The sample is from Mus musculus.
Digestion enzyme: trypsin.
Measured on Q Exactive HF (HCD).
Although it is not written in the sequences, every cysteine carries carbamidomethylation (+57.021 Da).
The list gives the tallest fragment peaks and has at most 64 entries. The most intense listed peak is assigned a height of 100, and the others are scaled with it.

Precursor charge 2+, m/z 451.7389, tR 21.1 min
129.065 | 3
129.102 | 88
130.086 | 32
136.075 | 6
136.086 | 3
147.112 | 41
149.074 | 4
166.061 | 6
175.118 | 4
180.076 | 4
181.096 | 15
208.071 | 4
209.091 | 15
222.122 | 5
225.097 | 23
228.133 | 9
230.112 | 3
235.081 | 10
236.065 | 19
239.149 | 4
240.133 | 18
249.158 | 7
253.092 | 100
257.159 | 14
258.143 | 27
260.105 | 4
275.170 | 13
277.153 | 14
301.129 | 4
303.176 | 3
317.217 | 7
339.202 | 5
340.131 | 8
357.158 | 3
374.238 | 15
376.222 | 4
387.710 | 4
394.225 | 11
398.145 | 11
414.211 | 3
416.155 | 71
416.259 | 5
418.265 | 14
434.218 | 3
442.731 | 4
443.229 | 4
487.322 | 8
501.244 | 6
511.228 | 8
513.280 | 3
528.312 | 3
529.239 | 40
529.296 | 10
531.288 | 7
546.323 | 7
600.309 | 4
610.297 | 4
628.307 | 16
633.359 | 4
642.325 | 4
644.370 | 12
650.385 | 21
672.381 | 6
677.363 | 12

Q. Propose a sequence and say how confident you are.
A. DHYIVQK
Posterior probability: 0.99
Alternatives: none close

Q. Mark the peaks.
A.
- y1, 147.112
- y2, 275.170
- y3, 374.238
- y4, 487.322
- y5, 650.385
- y6^2+, 394.225
- b2, 253.092
- b3, 416.155
- b4, 529.239
- b5, 628.307
- y1-18, 129.102
- y1-17, 130.086
- y2-18, 257.159
- y2-17, 258.143
- y5-17, 633.359
- b2-18, 235.081
- b3-18, 398.145
- b4-18, 511.228
- b5-18, 610.297
- a2, 225.097
- a4, 501.244
- a5, 600.309
- parent-18^2+, 442.731
- parent-17^2+, 443.229
- internal-VQ, 228.133
- internal-YI-28, 249.158
- internal-YI, 277.153
- internal-HY, 301.129
- internal-YIV, 376.222
- internal-HYI, 414.211
- internal-HYIV, 513.280
- Y immonium, 136.075

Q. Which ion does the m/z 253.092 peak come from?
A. Peak at m/z 253.092, assigned b2: the first 2 residues (DH), charge 1+.

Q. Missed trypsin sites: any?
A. Missed sites: 0.